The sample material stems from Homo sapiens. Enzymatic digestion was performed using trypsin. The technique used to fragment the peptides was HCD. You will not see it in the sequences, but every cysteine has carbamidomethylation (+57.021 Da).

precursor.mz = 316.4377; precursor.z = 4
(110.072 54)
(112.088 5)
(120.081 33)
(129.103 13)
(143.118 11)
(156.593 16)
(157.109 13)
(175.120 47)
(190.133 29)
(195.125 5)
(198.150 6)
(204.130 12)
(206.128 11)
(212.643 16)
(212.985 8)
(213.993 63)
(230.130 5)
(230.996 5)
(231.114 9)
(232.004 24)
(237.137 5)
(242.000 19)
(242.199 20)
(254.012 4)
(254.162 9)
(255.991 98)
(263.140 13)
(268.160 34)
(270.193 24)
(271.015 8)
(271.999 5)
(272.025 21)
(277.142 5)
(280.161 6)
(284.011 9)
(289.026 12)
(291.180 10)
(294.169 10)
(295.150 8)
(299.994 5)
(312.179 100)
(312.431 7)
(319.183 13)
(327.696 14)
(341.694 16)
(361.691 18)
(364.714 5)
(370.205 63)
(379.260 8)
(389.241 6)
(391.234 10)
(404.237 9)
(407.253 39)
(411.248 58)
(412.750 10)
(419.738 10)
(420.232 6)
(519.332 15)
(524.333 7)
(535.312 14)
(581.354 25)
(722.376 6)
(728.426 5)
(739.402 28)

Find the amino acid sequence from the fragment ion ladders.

The precursor is at m/z 316.4377, its charge is 4+, and its neutral mass is 1261.722 Da.

Start at 19.018 (water plus a proton) and follow the y series from the C-terminus:
y1 175.120: +156.102 = R
y2 312.179: +137.059 = H
y3 411.248: +99.069 = V
y4 524.333: +113.085 = L/I
y5 581.354: +57.021 = G
y6 728.426: +147.072 = F
Difference between MH+ and the last y ion: 534.30 = a gap (residues unknown)

b series | from N-terminus | start H+ (1.007):
b2 270.193: +269.186 = a gap that may be L/I + R (this step gives no order)
b3 407.253: +137.060 = H
b4 535.312: +128.059 = Q
b6 739.402: +204.090 = a gap that may be F + G (this step gives no order)

Sequence with mass gaps: (269.186 Da)HQFGLVHR. I and L are not distinguished.

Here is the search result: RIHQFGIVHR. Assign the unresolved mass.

269.186 = RI (calculated 269.185)
Its calculated mass is 1261.716 Da, and the precursor gives 1261.722.

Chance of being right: 0.99
Peak labels: 110.072 is H immonium, 112.088 is R-NH3 immonium, 120.081 is F immonium, 156.593 is y_2^2, 157.109 is y_1-H2O, 175.120 is y_1, 195.125 is b_3-H2O^2, 204.130 is b_3^2, 206.128 is y_3^2, 237.137 is int VH, 242.199 is a_2, 268.160 is b_4^2, 270.193 is b_2, 291.180 is y_5^2, 294.169 is y_2-H2O, 295.150 is y_2-NH3, 312.179 is y_2, 341.694 is b_5^2, 361.691 is b_6-NH3^2, 364.714 is y_6^2, 370.205 is b_6^2, 379.260 is a_3, 389.241 is b_3-H2O, 407.253 is b_3, 411.248 is y_3, 420.232 is y_7-NH3^2, 524.333 is y_4, 535.312 is b_4, 581.354 is y_5, 722.376 is b_6-NH3, 728.426 is y_6, 739.402 is b_6